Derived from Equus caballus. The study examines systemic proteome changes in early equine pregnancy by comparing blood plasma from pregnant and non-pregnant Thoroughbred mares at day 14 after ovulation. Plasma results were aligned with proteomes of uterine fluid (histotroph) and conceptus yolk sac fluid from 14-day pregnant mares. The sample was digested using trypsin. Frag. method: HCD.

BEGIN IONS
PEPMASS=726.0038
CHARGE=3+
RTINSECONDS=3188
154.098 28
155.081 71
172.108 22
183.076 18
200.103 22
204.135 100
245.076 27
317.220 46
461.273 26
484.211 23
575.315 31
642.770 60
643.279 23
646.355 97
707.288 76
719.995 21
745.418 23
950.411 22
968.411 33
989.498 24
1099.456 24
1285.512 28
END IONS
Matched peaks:
204.135  y(2) +GK
317.220  y(3) +L
461.273  y(5) +GS
575.315  y(6) +N
646.355  y(7) +A
745.418  y(8) +V
989.498  y(10) +DE
200.103  b(2) +QA
183.076  b(2)-NH3
968.411  b(8)-NH3
484.211  b(8)-H2O++
1099.456  b(9)-NH3
1285.512  b(11)-NH3
642.770  b(11)-H2O++
707.288  b(12)-H2O++
172.108  a(2)
719.995  prec-H2O+++
245.076  DE internal
ID: QAQQERDEMADEVANGSLGK
ID confidence: fairly high
Modifications: none
Formula: C86H142N28O36S
Calculated mass: 2174.9862 Da
Error: +1.5 ppm
Bond coverage: 8 of 19
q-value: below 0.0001
Source protein: Myosin heavy chain 14 (MYH14, A0A9L0STC4)
Location: 1808-1827
Observed mass: 2174.990 Da
Residues the ladder does not order: Q1-A2, Q3-A10, D11-E12, G16-S17, G19-K20